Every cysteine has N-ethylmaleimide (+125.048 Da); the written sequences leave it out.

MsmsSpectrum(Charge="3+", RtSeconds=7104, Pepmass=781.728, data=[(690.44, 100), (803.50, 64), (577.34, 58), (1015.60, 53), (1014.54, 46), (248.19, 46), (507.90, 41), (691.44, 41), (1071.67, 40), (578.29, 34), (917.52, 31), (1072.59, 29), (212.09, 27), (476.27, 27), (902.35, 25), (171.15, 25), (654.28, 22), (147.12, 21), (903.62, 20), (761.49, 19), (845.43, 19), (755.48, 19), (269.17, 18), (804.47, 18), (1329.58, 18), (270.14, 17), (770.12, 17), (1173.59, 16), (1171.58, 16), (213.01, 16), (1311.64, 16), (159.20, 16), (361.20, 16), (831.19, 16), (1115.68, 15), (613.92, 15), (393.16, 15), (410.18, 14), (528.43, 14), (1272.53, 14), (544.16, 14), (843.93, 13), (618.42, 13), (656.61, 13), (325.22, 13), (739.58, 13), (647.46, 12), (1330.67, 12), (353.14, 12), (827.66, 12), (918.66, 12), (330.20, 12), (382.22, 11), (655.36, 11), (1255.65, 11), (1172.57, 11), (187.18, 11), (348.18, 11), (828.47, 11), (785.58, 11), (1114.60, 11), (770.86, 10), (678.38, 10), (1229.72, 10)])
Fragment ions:
147.12  y1
248.19  y2
361.20  y3
476.27  y4
577.34  y5
690.44  y6
803.50  y7
917.52  y8
1014.54  y9
507.90  y9²⁺
1071.67  y10
1229.72  y12
171.15  b1
845.43  b5
902.35  b6
1114.60  b8
1171.58  b9
1272.53  b10
1329.58  b11
770.86  b13²⁺
827.66  b14²⁺
1311.64  b11-H2O
159.20  imm W
691.44  y6 M+1
804.47  y7 M+1
918.66  y8 M+1
1072.59  y10 M+1
1330.67  b11 M+1
Top candidate: (ac)-KIWCFGPDGTGPNILTDITK, probability 80%
Neutral mass: 2342.162 Da

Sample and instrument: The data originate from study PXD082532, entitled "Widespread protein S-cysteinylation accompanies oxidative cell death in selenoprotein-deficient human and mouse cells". The study covers Homo sapiens and Mus musculus. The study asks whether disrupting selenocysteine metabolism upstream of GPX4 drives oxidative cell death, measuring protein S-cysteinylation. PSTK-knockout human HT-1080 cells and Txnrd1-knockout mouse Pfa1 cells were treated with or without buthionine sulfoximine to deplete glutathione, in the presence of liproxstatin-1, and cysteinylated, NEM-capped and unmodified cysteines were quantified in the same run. In situ TCA precipitation, lysis with NEM thiol blocking, acetone re-precipitation, in-gel trypsin digestion; C18 nanoLC 130-min gradient, Orbitrap Fusion Lumos with FAIMS (-40/-55/-70 V), DDA with HCD and ion-trap MS2. Sample conditions: extract: in-gel tryptic digest. The proteins were cleaved with trypsin. Instrument: Orbitrap Fusion Lumos; fragmentation: HCD. Fragments were measured at unit resolution, so match them within 0.5 m/z.